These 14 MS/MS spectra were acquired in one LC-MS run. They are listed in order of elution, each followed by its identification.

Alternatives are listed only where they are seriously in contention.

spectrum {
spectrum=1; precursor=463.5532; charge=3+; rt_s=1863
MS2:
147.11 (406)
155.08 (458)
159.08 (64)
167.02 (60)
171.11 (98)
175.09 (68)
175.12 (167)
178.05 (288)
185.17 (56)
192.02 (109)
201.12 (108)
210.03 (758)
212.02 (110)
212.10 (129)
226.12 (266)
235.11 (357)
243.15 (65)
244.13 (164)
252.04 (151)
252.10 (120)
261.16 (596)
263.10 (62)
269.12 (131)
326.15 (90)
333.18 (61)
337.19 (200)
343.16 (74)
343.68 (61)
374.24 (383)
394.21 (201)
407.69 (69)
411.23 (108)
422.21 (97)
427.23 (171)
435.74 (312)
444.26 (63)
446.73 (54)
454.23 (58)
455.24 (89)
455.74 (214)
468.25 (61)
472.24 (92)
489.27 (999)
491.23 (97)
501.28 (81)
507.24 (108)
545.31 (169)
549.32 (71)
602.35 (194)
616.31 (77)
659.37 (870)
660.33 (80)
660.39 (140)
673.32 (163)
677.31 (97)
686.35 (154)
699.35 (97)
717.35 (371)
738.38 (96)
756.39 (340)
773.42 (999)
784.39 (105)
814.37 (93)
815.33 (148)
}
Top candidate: DFIAQHSAADADK
Confidence in the match: fairly high
Precursor mass error: +0.7 ppm; Bonds covered: 6 of 12
Ion assignments:
147.11	y1
235.11	a2
244.13	y2-H2O
263.10	b2
333.18	y3
407.69	y8++
507.24	y10++
677.31	y7
814.37	y8
Probable co-eluting peptide: GPNGLDLNK, charge 2, m/z 464.25; its peaks: b2 155.08, y2 261.16, b3 269.12, b4 326.15, y3 374.24, y4 489.27, y5 602.35, y6 659.37, y7 773.42

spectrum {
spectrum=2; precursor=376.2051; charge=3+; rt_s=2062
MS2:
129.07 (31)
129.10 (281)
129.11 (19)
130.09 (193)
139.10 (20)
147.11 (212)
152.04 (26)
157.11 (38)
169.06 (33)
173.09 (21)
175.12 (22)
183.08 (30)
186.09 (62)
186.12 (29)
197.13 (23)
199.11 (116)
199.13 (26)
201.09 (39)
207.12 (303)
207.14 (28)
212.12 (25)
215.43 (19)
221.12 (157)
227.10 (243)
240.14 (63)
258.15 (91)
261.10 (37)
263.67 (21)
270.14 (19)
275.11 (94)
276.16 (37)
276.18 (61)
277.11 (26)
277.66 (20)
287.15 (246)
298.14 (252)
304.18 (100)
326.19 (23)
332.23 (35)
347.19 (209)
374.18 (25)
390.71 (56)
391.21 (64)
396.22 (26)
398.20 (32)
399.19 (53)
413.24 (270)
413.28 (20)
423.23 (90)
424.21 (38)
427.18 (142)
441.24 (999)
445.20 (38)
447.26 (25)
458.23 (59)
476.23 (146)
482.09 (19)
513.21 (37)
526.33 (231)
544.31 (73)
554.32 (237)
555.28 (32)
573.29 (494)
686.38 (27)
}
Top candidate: RFHLPEAEK
Confidence in the match: high
Precursor mass error: +0.3 ppm; Bonds covered: 7 of 8
Ion assignments:
129.10	y1-H2O
129.11	a1
130.09	y1-NH3
147.11	y1
173.09	internal EA-CO
183.08	internal EA-H2O
199.11	internal PE-CO
201.09	internal EA
212.12	b3-H2O++
221.12	b3++
227.10	internal PE
258.15	y2-H2O
276.16	y2
276.18	a2
277.66	b4++
287.15	y5++
298.14	internal PEA
304.18	b2
326.19	b5++
347.19	y3
390.71	b6++
413.24	a3
423.23	b3-H2O
424.21	b3-NH3
427.18	internal PEAE
441.24	b3
458.23	y4-H2O
476.23	y4
526.33	a4
554.32	b4
555.28	y5-H2O
573.29	y5
686.38	y6

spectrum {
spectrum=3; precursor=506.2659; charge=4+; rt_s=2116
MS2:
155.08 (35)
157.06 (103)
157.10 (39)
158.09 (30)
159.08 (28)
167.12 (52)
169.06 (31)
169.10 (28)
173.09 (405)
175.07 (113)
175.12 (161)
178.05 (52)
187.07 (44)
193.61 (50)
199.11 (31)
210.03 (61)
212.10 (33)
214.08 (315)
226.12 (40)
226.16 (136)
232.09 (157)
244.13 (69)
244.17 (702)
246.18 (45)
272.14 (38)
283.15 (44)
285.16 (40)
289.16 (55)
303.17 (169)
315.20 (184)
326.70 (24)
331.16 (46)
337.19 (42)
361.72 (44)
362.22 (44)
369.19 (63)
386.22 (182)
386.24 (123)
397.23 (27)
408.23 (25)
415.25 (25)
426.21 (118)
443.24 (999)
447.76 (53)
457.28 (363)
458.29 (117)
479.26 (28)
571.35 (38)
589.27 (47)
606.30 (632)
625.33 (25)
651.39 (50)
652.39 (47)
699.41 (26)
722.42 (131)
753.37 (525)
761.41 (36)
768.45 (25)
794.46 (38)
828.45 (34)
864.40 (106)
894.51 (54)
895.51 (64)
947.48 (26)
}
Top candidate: TAAKAAAPKSSGVEFYGPNR
Confidence in the match: fairly high
Precursor mass error: +0.7 ppm; Bonds covered: 8 of 19
Ion assignments:
155.08	b2-H2O
157.06	internal SS-H2O
157.10	internal GV
158.09	y1-NH3
169.10	internal AP
173.09	b2
175.07	internal SS
175.12	y1
193.61	y3++
212.10	internal PN
214.08	internal SSG-H2O
226.12	b3-H2O
226.16	internal PK
232.09	internal SSG
244.13	b3
272.14	y2-NH3
285.16	internal KSS-H2O
289.16	y2
303.17	internal KSS
331.16	internal SSGV
369.19	y3-NH3
386.22	y3
397.23	b9-NH3++
426.21	y4-NH3
443.24	y4
589.27	y5-NH3
606.30	y5
753.37	y6
864.40	y7-H2O

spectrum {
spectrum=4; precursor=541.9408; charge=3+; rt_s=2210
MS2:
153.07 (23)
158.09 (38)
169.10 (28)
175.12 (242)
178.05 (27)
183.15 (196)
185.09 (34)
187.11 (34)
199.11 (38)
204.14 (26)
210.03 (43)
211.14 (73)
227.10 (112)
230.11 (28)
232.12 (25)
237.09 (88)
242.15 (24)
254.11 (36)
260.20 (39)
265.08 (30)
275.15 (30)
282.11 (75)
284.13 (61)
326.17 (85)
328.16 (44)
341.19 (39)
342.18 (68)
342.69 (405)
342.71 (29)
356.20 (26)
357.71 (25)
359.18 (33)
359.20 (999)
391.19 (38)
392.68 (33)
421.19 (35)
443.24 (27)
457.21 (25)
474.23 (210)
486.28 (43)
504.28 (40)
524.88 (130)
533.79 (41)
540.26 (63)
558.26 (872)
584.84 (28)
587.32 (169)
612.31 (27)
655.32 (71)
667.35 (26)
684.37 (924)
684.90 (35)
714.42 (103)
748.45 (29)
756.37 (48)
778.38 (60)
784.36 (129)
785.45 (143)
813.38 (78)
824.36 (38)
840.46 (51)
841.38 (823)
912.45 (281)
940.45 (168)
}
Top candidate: RAQSDPEGVPLDPSR
Confidence in the match: high
Precursor mass error: -0.4 ppm; Bonds covered: 11 of 14
Ion assignments:
158.09	y1-NH3
175.12	y1
183.15	internal PL-CO
185.09	internal PS
199.11	internal PE-CO
211.14	internal PL
227.10	internal PE
284.13	internal PEG
326.17	internal PLD
328.16	b6++
341.19	y3-H2O
342.18	y3-NH3
342.69	y6++
356.20	b3
359.20	y3
392.68	b7++
421.19	b8++
443.24	b4
457.21	y4-NH3
474.23	y4
533.79	y10++
540.26	b5-H2O
558.26	b5
587.32	y5
655.32	b6
667.35	y6-NH3
684.37	y6
756.37	a7
784.36	b7
813.38	a8
824.36	b8-NH3
840.46	y8
841.38	b8
912.45	a9
940.45	b9

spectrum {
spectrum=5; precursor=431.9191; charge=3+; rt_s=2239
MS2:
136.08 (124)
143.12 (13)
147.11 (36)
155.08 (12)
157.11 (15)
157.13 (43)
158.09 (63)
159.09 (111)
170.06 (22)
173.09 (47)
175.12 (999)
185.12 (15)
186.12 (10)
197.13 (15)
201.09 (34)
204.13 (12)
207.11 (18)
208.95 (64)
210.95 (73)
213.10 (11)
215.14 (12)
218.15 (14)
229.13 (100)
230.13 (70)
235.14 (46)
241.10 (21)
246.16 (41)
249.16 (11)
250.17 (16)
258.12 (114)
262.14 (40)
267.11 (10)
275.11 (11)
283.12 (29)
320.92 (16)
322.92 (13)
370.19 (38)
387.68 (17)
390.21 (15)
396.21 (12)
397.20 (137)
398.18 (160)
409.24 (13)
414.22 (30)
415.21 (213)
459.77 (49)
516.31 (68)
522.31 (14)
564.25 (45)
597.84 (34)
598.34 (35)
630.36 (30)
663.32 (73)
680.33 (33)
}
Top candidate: VYLTGGFKRPR
Confidence in the match: high
Precursor mass error: +0.1 ppm; Bonds covered: 5 of 10
Ion assignments:
136.08	imm(Y)
157.11	y1-H2O
158.09	y1-NH3
175.12	y1
197.13	internal LT-H2O
215.14	internal LT
235.14	a2
390.21	internal GGFK
409.24	y7++
459.77	y8++
516.31	y9++
597.84	y10++
598.34	y10++ 13C

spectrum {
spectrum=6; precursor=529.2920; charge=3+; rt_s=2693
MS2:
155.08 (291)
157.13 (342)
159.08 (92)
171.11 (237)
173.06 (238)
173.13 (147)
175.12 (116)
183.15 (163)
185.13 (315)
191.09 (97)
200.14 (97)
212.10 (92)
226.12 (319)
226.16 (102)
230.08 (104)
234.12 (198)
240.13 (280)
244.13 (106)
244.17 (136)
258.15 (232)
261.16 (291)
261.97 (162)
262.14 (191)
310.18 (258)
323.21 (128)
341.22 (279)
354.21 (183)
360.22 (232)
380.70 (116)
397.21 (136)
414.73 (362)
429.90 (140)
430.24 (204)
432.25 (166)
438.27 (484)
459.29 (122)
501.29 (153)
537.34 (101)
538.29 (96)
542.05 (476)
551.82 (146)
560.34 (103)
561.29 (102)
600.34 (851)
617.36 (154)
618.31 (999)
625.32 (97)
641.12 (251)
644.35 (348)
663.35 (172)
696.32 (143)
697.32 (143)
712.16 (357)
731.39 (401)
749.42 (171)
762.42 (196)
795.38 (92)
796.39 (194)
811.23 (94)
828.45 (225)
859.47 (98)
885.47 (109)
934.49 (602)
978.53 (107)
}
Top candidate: LANPGAKPGIEVEYK
Confidence in the match: fairly high
Precursor mass error: +1.9 ppm; Bonds covered: 5 of 14
Ion assignments:
157.13	a2
185.13	b2
310.18	y2
429.90	y12+++
430.24	y12+++ 13C
538.29	y4
644.35	y12++
934.49	y8
Probable co-eluting peptide: GISMPPKQPDVPPPK, charge 3, m/z 529.96; its peaks: b2 171.11, y2 244.17, b3 258.15, y3 341.22, y4 438.27, y5 537.34, y7 749.42

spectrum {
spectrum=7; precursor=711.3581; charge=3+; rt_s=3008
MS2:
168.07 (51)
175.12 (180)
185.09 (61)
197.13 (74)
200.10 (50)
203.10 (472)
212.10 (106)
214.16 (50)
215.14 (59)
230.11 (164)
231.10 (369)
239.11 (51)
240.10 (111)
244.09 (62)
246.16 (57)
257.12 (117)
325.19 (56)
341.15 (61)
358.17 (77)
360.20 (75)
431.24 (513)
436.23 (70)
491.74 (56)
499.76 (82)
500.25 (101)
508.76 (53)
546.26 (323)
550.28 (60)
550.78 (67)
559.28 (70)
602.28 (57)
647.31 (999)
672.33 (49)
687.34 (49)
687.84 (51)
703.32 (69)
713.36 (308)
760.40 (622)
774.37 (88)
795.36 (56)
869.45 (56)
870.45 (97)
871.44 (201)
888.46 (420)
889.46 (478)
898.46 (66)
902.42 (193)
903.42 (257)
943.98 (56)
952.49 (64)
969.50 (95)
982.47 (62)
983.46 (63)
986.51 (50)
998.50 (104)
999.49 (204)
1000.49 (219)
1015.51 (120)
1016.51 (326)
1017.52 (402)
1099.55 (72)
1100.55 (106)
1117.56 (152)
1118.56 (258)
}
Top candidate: TEQDKTAQLTQQLTDANAR
Confidence in the match: high
Precursor mass error: +0.9 ppm; Bonds covered: 15 of 18
Ion assignments:
175.12	y1
197.13	internal LT-H2O
200.10	internal AQ
203.10	a2
212.10	internal TQ-H2O
215.14	internal LT
230.11	internal TQ
231.10	b2
244.09	internal QD
246.16	y2
257.12	internal QQ
341.15	b3-H2O
358.17	internal TQQ
360.20	y3
431.24	y4
499.76	y9-H2O++
500.25	y9-H2O++ 13C
508.76	y9++
546.26	y5
550.78	y10-NH3++
559.28	y10++
602.28	b5
647.31	y6
703.32	b6
760.40	y7
774.37	b7
870.45	y8-H2O
888.46	y8
902.42	b8
998.50	y9-H2O
999.49	y9-NH3
1000.49	y9-NH3 13C
1015.51	b9
1016.51	y9
1017.52	y9 13C
1117.56	y10

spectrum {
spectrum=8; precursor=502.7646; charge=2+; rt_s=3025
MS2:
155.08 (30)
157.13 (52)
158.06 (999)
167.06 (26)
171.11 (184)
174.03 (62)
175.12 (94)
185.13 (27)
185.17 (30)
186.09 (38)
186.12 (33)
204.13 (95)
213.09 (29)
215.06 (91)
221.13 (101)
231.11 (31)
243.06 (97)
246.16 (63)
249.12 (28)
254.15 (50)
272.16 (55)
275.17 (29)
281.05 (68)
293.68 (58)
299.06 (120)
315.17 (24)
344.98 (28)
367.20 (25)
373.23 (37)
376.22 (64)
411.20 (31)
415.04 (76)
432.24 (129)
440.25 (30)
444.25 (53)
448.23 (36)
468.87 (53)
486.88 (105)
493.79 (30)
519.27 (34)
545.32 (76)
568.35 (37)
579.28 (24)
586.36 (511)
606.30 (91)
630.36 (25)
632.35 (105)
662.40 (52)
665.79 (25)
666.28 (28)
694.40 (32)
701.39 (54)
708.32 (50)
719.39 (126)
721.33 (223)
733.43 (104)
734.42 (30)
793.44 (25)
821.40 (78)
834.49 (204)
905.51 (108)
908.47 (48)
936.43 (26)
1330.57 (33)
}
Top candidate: GLIDSAAMAR
Confidence in the match: fairly high
Precursor mass error: +2.6 ppm; Bonds covered: 7 of 9
Ion assignments:
171.11	b2
175.12	y1
246.16	y2
448.23	y4
519.27	y5
606.30	y6
721.33	y7
Probable co-eluting peptide: VATFPLTQK, charge 2, m/z 502.79; its peaks: b3 272.16, y2 275.17, y3 376.22, y5 586.36, y6 733.43, y8 905.51

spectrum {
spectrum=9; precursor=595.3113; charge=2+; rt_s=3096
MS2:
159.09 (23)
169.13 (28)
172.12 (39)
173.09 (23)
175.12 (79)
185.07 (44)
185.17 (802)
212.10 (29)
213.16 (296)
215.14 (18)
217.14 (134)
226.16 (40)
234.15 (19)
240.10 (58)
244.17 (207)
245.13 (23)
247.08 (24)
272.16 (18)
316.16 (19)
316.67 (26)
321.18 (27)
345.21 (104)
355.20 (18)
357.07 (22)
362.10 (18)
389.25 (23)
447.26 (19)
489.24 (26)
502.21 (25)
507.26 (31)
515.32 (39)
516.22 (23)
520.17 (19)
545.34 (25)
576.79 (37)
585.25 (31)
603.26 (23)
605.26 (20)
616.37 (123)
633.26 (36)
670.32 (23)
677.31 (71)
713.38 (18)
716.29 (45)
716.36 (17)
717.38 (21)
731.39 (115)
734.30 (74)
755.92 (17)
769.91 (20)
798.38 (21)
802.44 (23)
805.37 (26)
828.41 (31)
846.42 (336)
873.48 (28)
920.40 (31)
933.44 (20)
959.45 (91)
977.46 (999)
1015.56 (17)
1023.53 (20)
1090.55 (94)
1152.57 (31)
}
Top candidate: VIMDDTGLTPK
Confidence in the match: high
Precursor mass error: +1.7 ppm; Bonds covered: 8 of 10
Ion assignments:
185.17	a2
213.16	b2
215.14	internal LT
217.14	internal IM-CO
226.16	y2-H2O
244.17	y2
245.13	internal IM
247.08	internal MD
272.16	internal TGL
345.21	y3
362.10	internal MDD
489.24	y9++
515.32	y5
616.37	y6
713.38	y7-H2O
731.39	y7
828.41	y8-H2O
846.42	y8
959.45	y9-H2O
977.46	y9
1090.55	y10

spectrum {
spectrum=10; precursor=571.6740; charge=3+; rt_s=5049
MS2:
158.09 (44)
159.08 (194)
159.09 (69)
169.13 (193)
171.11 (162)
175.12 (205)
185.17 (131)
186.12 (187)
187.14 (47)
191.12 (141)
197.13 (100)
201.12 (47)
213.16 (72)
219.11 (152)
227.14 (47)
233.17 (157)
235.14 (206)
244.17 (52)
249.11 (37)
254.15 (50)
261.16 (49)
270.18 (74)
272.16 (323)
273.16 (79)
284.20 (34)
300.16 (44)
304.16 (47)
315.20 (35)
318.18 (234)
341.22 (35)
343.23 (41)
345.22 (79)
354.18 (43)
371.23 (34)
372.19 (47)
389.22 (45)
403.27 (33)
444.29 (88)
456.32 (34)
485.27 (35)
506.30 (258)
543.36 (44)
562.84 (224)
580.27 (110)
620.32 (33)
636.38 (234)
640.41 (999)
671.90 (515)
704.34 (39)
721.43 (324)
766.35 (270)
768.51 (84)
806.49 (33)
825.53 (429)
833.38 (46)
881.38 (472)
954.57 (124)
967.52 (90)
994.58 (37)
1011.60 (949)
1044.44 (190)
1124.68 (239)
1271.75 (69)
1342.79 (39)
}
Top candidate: TGIVAFIGEGKPVVGLR
Confidence in the match: high
Precursor mass error: +1.0 ppm; Bonds covered: 15 of 16
Ion assignments:
158.09	y1-NH3
159.08	b2
169.13	internal PV-CO
171.11	internal GI
175.12	y1
185.17	internal IV-CO
186.12	internal GK
191.12	internal AF-CO
197.13	internal PV
213.16	internal IV
219.11	internal AF
233.17	internal FI-CO
244.17	a3
254.15	b3-H2O
261.16	internal FI
270.18	internal GIV
272.16	b3
284.20	internal IVA
300.16	internal IGE
318.18	internal VAF
341.22	internal GIVA
343.23	a4
345.22	y3
371.23	b4
372.19	internal GEGK
389.22	internal AFIG
444.29	y4
506.30	y10++
543.36	y5
562.84	y11++
636.38	y12++
640.41	y6
671.90	y13++
721.43	y14++
768.51	y7
806.49	y16++
825.53	y8
954.57	y9
1011.60	y10
1124.68	y11
1271.75	y12
1342.79	y13
Probable co-eluting peptide: VYDWFEER, charge 2, m/z 572.26; its peaks: y2 304.16, y4 580.27, y5 766.35, y6 881.38, y7 1044.44

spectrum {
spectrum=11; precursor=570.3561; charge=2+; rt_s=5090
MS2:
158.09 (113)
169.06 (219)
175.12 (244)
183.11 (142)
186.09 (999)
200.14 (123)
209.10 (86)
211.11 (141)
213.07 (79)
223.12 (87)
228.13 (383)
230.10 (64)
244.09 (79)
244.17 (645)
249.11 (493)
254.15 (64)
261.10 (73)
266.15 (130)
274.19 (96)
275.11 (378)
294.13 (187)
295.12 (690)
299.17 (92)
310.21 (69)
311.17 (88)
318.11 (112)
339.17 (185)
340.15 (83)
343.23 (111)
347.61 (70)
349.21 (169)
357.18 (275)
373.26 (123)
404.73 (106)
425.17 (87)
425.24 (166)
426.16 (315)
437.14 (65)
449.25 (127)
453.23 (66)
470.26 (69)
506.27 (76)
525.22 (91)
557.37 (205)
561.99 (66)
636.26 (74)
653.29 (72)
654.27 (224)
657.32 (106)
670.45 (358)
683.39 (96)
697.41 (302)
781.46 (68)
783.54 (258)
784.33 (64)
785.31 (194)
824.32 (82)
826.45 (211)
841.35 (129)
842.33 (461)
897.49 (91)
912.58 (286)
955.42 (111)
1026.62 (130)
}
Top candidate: LNELLTLVPK
Confidence in the match: high
Precursor mass error: +1.3 ppm; Bonds covered: 7 of 9
Ion assignments:
200.14	a2
211.11	b2-NH3
228.13	b2
244.17	y2
310.21	internal LVP
339.17	b3-H2O
340.15	b3-NH3
343.23	y3
357.18	b3
453.23	b4-NH3
470.26	b4
557.37	y5
670.45	y6
783.54	y7
912.58	y8
1026.62	y9

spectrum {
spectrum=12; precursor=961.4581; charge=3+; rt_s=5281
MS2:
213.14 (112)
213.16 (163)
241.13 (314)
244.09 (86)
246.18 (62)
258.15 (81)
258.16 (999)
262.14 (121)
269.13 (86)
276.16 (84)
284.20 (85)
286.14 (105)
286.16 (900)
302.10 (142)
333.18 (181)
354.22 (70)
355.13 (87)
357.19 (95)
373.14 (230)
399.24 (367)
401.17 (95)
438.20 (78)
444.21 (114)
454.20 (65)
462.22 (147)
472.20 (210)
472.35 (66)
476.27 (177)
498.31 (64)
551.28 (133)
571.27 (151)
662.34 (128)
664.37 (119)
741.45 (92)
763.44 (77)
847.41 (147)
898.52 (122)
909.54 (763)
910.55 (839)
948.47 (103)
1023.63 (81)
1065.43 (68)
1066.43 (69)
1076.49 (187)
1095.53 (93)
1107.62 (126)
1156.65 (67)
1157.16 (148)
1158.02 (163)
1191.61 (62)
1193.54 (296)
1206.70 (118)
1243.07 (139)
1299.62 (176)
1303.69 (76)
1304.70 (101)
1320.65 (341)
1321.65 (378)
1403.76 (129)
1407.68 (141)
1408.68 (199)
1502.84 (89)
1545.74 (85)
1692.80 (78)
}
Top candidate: WVLVAYGTEGDFHSPQFTGQSLEADK
Confidence in the match: fairly high
Precursor mass error: -1.2 ppm; Bonds covered: 12 of 25
Ion assignments:
258.16	a2
262.14	y2
284.20	internal LVA
286.16	b2
302.10	internal EGD
333.18	y3
399.24	b3
444.21	y4-H2O
462.22	y4
498.31	b4
662.34	y6
847.41	y8
948.47	y9
1095.53	y10
1320.65	y12
1321.65	y12 13C
1407.68	y13
1408.68	y13 13C

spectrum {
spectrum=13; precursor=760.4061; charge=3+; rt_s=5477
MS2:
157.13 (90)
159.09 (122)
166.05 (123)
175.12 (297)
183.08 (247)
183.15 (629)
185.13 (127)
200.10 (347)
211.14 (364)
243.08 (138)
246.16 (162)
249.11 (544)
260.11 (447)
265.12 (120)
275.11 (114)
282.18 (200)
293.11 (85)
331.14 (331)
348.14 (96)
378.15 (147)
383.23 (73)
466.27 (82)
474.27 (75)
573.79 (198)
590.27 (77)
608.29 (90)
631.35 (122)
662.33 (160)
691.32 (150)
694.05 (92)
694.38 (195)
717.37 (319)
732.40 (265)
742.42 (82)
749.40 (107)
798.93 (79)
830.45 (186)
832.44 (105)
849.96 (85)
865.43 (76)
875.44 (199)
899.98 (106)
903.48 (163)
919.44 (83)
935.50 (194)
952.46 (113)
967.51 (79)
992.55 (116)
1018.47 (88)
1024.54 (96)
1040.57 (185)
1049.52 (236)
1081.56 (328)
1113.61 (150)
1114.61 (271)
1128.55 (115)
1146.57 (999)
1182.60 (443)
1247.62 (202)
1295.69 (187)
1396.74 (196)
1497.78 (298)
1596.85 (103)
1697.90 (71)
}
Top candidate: AQPLATTVTTLTGGHLGWVEAR
Confidence in the match: fairly high
Precursor mass error: -4.6 ppm; Bonds covered: 17 of 21
Ion assignments:
159.09	imm(W)
175.12	y1
183.08	b2-NH3
200.10	b2
246.16	y2
282.18	internal PLA
383.23	internal PLAT
474.27	y4
694.05	y20+++
694.38	y20+++ 13C
717.37	y6
749.40	y14++
798.93	y15++
830.45	y7
899.98	y17++
903.48	b18++
935.50	y18++
967.51	y8
1024.54	y9
1040.57	y20++
1081.56	y10
1182.60	y11
1295.69	y12
1396.74	y13
1497.78	y14
1596.85	y15
1697.90	y16

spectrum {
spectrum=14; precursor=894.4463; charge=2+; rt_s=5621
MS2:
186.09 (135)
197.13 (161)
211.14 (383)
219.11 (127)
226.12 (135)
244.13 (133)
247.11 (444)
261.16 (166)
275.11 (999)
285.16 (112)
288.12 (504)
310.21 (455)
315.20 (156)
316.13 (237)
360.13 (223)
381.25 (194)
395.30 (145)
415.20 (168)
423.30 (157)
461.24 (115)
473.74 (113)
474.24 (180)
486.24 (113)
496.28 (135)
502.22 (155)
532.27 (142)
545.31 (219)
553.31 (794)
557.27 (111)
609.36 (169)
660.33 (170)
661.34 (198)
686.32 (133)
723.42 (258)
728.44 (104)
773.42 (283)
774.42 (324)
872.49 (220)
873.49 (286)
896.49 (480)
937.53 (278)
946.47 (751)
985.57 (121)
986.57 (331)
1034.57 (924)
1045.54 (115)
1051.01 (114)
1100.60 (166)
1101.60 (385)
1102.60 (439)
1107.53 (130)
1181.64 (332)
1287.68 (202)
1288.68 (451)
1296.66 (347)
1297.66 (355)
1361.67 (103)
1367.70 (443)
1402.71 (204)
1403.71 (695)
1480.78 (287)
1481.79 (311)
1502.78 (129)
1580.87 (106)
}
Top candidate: TGEVDWDLVIDAEVAR
Confidence in the match: fairly high
Precursor mass error: +2.4 ppm; Bonds covered: 7 of 15
Ion assignments:
288.12	b3
502.22	b5
660.33	y6
773.42	y7
872.49	y8
985.57	y9
1100.60	y10

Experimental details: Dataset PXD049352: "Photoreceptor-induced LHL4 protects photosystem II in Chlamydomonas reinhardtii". The sample was taken from Chlamydomonas reinhardtii. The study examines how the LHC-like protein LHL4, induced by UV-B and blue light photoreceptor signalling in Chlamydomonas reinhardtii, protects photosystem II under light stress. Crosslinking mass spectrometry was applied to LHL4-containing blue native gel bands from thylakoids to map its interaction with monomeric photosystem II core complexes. Mildly lysed cells crosslinked with DMTMM, thylakoids purified and separated by BN-PAGE; LHL4 bands excised, re-crosslinked, in-gel digested; 180 min LC gradient, Orbitrap Exploris 480, stepped HCD, charge 3-8. Protease used: trypsin. MS/MS acquired on Orbitrap Exploris 480.